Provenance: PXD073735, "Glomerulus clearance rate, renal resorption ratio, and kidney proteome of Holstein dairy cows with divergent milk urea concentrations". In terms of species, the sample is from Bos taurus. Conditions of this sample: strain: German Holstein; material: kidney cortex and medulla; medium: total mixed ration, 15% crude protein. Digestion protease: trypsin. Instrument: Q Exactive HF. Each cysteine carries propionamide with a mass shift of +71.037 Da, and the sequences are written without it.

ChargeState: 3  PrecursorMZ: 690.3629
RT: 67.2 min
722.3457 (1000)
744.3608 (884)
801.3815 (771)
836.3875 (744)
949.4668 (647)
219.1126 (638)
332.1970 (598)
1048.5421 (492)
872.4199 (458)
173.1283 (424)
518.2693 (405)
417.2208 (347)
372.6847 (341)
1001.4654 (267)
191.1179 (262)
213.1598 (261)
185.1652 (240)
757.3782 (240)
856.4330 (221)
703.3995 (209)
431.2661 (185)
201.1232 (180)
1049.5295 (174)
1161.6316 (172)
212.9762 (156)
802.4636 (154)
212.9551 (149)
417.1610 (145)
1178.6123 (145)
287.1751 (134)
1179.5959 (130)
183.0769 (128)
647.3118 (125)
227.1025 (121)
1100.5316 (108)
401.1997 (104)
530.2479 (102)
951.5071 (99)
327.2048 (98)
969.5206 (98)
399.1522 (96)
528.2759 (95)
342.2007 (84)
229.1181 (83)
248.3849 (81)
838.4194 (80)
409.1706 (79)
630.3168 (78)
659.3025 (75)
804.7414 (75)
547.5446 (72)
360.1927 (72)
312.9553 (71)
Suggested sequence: ADTEIQVVLVEAGPETGGAGR
Probability: 90%
Close rivals: n/a
Modified residues: none
Molecular formula: C87H145N25O33
Precursor mass error: +11.2 ppm
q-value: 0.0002
Protein: Protein amnionless (AMN, F1MQD9)
Location: 308-328
Measured neutral mass: 2068.067 Da
Residues whose order the peaks leave open: A1-E4, Q6-V7, G18-R21
Ions assigned:
ion	m/z
internal-QVV	327.20
internal-LVE	342.20
y4	360.19
y8(2+)	372.68
b4-H2O	399.15
y9(2+)	401.20
b4	417.16
y5	417.22
y6	518.27
b5	530.25
y7	647.31
y8	744.36
b7	757.38
y9	801.38
b8-H2O	838.42
b8	856.43
y10	872.42
b9-H2O	951.51
b9	969.52
y11	1001.47
y12	1100.53